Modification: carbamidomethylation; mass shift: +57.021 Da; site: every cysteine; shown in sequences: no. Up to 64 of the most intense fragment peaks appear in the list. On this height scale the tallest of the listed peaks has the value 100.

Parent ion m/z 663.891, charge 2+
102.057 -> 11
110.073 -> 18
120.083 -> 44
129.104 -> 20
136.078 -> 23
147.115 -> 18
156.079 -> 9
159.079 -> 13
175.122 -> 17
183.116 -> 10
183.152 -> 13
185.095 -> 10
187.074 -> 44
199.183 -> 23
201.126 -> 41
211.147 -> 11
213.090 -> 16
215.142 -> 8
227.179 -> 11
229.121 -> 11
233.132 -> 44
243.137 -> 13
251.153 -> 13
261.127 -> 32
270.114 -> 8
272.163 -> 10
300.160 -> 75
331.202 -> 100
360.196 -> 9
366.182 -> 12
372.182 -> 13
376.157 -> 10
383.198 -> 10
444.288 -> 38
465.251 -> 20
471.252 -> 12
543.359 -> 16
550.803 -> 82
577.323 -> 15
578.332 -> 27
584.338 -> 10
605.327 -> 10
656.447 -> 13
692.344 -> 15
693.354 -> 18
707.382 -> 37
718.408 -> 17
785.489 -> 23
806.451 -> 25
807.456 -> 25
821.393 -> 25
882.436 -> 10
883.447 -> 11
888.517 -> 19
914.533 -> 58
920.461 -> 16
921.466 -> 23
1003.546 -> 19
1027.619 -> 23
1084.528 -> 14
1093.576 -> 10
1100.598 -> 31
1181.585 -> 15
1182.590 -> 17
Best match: GELIEEIVLPSK
How sure: very high, 99%
PTMs: none; Molecular formula: C60H103N13O20; Calculated mass: 1325.7442 Da; Bonds covered: 9 of 11; Measured neutral mass: 1325.767 Da
Annotation:
102.057 -> 11 <imm(E)>
110.073 -> 18 <unassigned>
120.083 -> 44 <unassigned>
129.104 -> 20 <y1-H2O>
136.078 -> 23 <unassigned>
147.115 -> 18 <y1>
156.079 -> 9 <unassigned>
159.079 -> 13 <a2>
175.122 -> 17 <unassigned>
183.116 -> 10 <unassigned>
183.152 -> 13 <unassigned>
185.095 -> 10 <unassigned>
187.074 -> 44 <b2>
199.183 -> 23 <unassigned>
201.126 -> 41 <unassigned>
211.147 -> 11 <unassigned>
213.090 -> 16 <unassigned>
215.142 -> 8 <unassigned>
227.179 -> 11 <unassigned>
229.121 -> 11 <unassigned>
233.132 -> 44 <unassigned>
243.137 -> 13 <unassigned>
251.153 -> 13 <unassigned>
261.127 -> 32 <unassigned>
270.114 -> 8 <unassigned>
272.163 -> 10 <a3>
300.160 -> 75 <b3>
331.202 -> 100 <y3>
360.196 -> 9 <unassigned>
366.182 -> 12 <unassigned>
372.182 -> 13 <internal IEE>
376.157 -> 10 <unassigned>
383.198 -> 10 <unassigned>
444.288 -> 38 <y4>
465.251 -> 20 <unassigned>
471.252 -> 12 <internal EEIV>
543.359 -> 16 <y5>
550.803 -> 82 <unassigned>
577.323 -> 15 <unassigned>
578.332 -> 27 <unassigned>
584.338 -> 10 <unassigned>
605.327 -> 10 <unassigned>
656.447 -> 13 <y6>
692.344 -> 15 <unassigned>
693.354 -> 18 <unassigned>
707.382 -> 37 <unassigned>
718.408 -> 17 <unassigned>
785.489 -> 23 <y7>
806.451 -> 25 <unassigned>
807.456 -> 25 <unassigned>
821.393 -> 25 <unassigned>
882.436 -> 10 <unassigned>
883.447 -> 11 <unassigned>
888.517 -> 19 <unassigned>
914.533 -> 58 <y8>
920.461 -> 16 <unassigned>
921.466 -> 23 <unassigned>
1003.546 -> 19 <unassigned>
1027.619 -> 23 <y9>
1084.528 -> 14 <unassigned>
1093.576 -> 10 <unassigned>
1100.598 -> 31 <unassigned>
1181.585 -> 15 <unassigned>
1182.590 -> 17 <unassigned>
Further peaks fit a co-eluting peptide: EVPDGLIDELTK, 2+, precursor 664.86. Ions: 229.121 b2, 605.327 y5, 718.408 y6, 888.517 y8, 1003.546 y9, 1100.598 y10

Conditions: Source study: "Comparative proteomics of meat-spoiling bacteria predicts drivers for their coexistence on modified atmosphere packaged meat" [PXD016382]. Sample details: material: bacterial cells; medium: meat simulation medium; time: exponential growth phase. Cleavage enzyme: trypsin. Which instrument and fragmentation? Q Exactive HF-X and HCD.